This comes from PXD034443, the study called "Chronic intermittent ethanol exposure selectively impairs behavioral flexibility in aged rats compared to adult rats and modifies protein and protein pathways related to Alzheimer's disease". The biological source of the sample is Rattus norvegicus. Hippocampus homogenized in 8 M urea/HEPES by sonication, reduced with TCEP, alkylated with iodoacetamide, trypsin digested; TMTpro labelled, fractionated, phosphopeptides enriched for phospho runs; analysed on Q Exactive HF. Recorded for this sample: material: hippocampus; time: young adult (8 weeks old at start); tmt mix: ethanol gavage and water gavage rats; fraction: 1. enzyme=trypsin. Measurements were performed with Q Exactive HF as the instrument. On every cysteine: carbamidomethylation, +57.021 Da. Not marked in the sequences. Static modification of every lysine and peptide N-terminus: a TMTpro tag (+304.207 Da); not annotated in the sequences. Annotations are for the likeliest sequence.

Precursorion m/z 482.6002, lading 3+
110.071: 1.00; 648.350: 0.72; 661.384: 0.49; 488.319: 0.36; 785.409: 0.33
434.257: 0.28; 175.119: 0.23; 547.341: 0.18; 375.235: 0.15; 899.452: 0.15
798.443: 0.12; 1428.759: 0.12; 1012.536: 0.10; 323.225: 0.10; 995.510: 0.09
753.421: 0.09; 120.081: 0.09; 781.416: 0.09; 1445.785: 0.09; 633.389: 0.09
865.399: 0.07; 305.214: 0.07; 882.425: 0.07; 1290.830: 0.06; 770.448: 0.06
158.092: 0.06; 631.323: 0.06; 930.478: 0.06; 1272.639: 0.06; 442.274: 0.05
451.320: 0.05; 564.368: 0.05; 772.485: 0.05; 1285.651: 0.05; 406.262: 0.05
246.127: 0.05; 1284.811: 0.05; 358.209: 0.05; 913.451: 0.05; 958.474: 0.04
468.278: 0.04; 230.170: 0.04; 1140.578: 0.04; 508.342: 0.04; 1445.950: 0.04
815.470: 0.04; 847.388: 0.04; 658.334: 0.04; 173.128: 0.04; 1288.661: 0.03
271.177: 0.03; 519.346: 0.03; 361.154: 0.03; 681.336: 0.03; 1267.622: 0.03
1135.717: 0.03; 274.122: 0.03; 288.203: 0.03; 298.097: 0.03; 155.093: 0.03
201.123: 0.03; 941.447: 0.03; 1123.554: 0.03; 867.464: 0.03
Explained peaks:
175.119 → y1 +R
288.203 → y2 +L
375.235 → y3 +S
488.319 → y4 +L
648.350 → y5 +C
785.409 → y6 +H
899.452 → y7 +N
1012.536 → y8 +L
434.257 → b1 +E
547.341 → b2 +L
661.384 → b3 +N
798.443 → b4 +H
958.474 → b5 +C
158.092 → y1-NH3
271.177 → y2-NH3
358.209 → y3-NH3
631.323 → y5-NH3
882.425 → y7-NH3
995.510 → y8-NH3
781.416 → b4-NH3
941.447 → b5-NH3
1140.578 → b7-H2O
406.262 → a1
519.346 → a2
633.389 → a3
770.448 → a4
930.478 → a5
1445.785 → prec
173.128 → internal-LS-CO
201.123 → internal-LS
246.127 → internal-CL-CO
274.122 → internal-CL
298.097 → internal-HC
361.154 → internal-CLS
110.071 → imm(H)
305.214 → cleaved tag
Best match: ELNHCLSLR
How sure: 0.99
PTMs: only the fixed ones
Calculated monoisotopic mass: 1444.7781 Da
Share of listed intensity explained: 79%
Order not fixed by the main ion series: none